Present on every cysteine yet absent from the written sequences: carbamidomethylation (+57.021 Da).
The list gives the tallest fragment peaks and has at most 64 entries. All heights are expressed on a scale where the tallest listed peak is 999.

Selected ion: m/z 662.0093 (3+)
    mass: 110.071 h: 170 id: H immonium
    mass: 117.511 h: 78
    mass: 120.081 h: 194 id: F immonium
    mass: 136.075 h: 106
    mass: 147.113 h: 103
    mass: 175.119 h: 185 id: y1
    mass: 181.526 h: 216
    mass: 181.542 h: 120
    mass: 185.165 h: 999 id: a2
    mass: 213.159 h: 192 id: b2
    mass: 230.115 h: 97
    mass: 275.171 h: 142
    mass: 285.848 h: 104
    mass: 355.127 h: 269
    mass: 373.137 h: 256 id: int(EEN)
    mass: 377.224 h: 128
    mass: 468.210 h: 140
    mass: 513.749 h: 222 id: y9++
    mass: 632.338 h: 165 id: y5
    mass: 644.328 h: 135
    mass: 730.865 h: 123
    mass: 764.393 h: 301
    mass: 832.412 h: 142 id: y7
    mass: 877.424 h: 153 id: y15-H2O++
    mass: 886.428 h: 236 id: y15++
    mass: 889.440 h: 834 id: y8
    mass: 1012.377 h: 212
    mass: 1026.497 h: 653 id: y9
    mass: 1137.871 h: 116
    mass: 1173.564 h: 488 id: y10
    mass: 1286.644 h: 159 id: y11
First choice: LVEENLLFHGEASEQLR - very strong
Modifications: none | Formula: C87H138N24O29 | Calculated monoisotopic mass: 1983.0062 Da | Mass error: -0.0 ppm | From protein: Hexokinase-4 (Gck, P52792) | Residues: 309-325 | Species: Mus musculus

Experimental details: Species of origin: Mus musculus. Digestion of the proteins employed trypsin. Spectra were acquired by HCD fragmentation; the instrument was LTQ Orbitrap Elite.